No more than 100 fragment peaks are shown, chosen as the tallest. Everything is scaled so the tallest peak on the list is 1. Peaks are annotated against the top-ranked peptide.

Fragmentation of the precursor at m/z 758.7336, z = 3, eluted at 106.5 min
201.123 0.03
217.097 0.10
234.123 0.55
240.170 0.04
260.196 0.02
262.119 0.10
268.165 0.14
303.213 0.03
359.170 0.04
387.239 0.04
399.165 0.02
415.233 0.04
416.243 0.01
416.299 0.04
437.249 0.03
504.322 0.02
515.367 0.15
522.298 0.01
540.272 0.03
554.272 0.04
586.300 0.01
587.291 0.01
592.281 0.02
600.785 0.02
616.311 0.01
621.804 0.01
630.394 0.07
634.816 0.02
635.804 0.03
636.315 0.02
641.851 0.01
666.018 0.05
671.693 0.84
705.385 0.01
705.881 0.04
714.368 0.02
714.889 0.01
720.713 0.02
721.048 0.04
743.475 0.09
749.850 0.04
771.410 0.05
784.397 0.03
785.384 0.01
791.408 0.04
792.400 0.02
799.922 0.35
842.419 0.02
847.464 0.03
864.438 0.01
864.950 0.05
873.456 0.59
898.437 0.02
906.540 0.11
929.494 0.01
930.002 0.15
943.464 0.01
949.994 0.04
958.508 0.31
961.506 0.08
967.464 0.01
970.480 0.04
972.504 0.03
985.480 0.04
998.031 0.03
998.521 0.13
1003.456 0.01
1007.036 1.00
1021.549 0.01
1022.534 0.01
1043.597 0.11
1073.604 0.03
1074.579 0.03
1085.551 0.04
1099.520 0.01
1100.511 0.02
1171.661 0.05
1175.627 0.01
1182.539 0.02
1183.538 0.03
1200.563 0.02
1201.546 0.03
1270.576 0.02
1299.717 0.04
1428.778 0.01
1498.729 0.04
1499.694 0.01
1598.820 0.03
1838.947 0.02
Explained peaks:
303.213 → y2
416.299 → y3
515.367 → y4
630.394 → y5
743.475 → y6
906.540 → y7
1043.597 → y8
522.298 → y8^2+
1171.661 → y9
1299.717 → y10
771.410 → y12^2+
1598.820 → y13
799.922 → y13^2+
873.456 → y14^2+
930.002 → y15^2+
958.508 → y16^2+
1007.036 → y17^2+
671.693 → y17^3+
720.713 → y18^3+
262.119 → b2
359.170 → b3
641.851 → y10-NH3^2+
705.385 → y11-H2O^2+
705.881 → y11-NH3^2+
791.408 → y13-NH3^2+
864.950 → y14-NH3^2+
949.994 → y16-NH3^2+
998.031 → y17-H2O^2+
998.521 → y17-NH3^2+
399.165 → b4-NH3
234.123 → a2
268.165 → int(PGI)
415.233 → int(FPGI)
586.300 → int(PGIFGN)
721.048 → y18^3+ isotope
Likeliest peptide: NFPGIFGNQQQHYLDVIKR [0.99]
Mass error: +3.7 ppm; Protein match: Importin-5 (IPO5, O00410); Location: 157-175; Organism: Homo sapiens; Residues whose order the peaks leave open: N8-Q9, K18-R19

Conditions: Species of origin: Homo sapiens. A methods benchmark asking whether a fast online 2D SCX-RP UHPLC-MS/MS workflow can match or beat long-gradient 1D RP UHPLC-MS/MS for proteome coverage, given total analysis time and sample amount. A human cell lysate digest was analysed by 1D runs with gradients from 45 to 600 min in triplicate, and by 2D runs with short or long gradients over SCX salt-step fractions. Recorded for this sample: run type: fraction series; material: cell lysate tryptic digest; method: 2D SCX-RP UHPLC-MS/MS, long gradients; fraction: SCX 500 mM salt step. MS2 fragmentation method: HCD.